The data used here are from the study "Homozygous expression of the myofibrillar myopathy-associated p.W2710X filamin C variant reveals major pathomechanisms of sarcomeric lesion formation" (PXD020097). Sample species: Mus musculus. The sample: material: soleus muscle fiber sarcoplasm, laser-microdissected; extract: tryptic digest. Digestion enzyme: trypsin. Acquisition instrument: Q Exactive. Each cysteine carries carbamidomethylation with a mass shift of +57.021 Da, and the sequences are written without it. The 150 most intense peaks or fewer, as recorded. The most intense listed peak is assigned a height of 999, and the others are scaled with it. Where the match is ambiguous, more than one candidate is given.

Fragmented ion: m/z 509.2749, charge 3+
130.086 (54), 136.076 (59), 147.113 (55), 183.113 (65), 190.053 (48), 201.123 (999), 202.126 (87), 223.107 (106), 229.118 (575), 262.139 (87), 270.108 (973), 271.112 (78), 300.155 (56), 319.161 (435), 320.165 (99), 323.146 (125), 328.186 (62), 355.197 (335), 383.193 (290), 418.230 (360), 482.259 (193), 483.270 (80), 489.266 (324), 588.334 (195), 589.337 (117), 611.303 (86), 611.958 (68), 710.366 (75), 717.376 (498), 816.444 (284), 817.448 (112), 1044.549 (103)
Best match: DIVPGDIVEVAVGDK - firm
Mods: none
Calculated mass: 1524.8035 Da
Intensity explained: 88%
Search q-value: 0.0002
Neutral mass: 1524.803 Da
Order not shown by the fragments: D1-I2, P4-G5, D6-I7
Matched peaks: 130.086 is y1-NH3 | 147.113 is y1 | 201.123 is a2 | 202.126 is a2 isotope | 229.118 is b2 | 262.139 is y2 | 270.108 is internal PGD | 271.112 is internal PGD isotope | 300.155 is internal EVA | 319.161 is y3 | 320.165 is y3 isotope | 328.186 is b3 | 383.193 is internal PGDI | 418.230 is y4 | 482.259 is b5 | 489.266 is y5 | 588.334 is y6 | 589.337 is y6 isotope | 611.303 is internal PGDIVE | 710.366 is b7 | 717.376 is y7 | 816.444 is y8 | 817.448 is y8 isotope | 1044.549 is y10